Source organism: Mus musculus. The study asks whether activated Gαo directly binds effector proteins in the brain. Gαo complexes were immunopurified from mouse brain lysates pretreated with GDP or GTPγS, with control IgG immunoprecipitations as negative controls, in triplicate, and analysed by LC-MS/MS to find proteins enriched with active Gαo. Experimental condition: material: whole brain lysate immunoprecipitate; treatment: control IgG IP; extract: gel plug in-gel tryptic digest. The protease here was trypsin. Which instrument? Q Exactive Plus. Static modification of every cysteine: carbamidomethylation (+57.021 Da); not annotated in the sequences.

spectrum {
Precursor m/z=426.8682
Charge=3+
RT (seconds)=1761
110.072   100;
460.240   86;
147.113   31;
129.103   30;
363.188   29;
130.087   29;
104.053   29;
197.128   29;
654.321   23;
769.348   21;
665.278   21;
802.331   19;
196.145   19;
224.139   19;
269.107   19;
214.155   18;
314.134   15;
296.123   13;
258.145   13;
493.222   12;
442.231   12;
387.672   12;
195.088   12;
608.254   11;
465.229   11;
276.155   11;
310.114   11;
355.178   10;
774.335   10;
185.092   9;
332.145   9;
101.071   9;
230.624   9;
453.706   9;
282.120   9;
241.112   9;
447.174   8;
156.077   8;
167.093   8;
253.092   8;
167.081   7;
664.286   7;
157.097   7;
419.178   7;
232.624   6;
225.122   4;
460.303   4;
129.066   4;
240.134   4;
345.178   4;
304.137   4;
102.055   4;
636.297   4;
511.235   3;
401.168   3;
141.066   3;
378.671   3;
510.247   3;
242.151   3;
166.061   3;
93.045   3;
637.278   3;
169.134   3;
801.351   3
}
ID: QLMHN[Deamidated]GHPSEK
Match confidence: 0.99
Theoretical neutral mass: 1277.5823 Da
Error: +0.4 ppm
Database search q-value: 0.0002
Protein: Spectrin beta chain, non-erythrocytic 1 (Sptbn1, Q62261)
Order taken from the database: Q1-L2, G6-H7
Identified fragments:
110.072  H immonium
460.240  y4
147.113  y1
129.103  y1-H2O
363.188  y3
130.087  y1-NH3
104.053  M immonium
654.321  y6
769.348  y7
665.278  b6-NH3
802.331  b7-NH3
224.139  b2-H2O
269.107  int(MH)
214.155  a2
314.134  int(PSE)
296.123  int(PSE-H2O)
258.145  y2-H2O
493.222  b4-NH3
442.231  y4-H2O
195.088  int(GH)
608.254  b5-NH3
276.155  y2
310.114  int(HN[Deamidated]G)
355.178  b3-H2O
185.092  int(PS)
101.071  a1
230.624  y4²⁺
453.706  y8²⁺
241.112  int(MH-CO)
447.174  int(HN[Deamidated]GH)
167.093  int(GH-CO)
253.092  int(HN[Deamidated])
167.081  int(PS-H2O)
664.286  b6-H2O
157.097  int(PS-CO)
225.122  b2-NH3
345.178  y3-H2O
304.137  b5-H2O²⁺
102.055  E immonium
510.247  b4
242.151  b2
801.351  b7-H2O